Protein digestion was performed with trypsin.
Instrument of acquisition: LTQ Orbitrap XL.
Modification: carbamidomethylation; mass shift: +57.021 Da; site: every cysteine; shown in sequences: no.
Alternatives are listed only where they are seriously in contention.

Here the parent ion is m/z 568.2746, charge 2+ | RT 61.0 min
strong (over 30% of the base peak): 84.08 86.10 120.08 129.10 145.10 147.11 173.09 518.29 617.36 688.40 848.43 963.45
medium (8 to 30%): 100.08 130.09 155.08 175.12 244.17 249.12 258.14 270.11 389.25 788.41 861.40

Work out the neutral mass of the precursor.
The calculation (m/z − 1.00728) × 2 returns 1134.535 Da.

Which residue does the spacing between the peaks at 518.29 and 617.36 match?
The peaks are 99.07 apart, matching valine (V) with residue mass 99.07.

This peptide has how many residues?
Its length is 10 residues.

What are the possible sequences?
ATDCAVETIR 0.99

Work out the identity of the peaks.
86.10	immonium L/I
145.10	a2
155.08	b2-18
173.09	b2
175.12	y1
270.11	b3-18
389.25	y3
518.29	y4
617.36	y5
688.40	y6
848.43	y7
963.45	y8

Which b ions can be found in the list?
b2.

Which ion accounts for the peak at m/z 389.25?
m/z 389.25 corresponds to y3, i.e. the last 3 residues (TIR), charge 1+.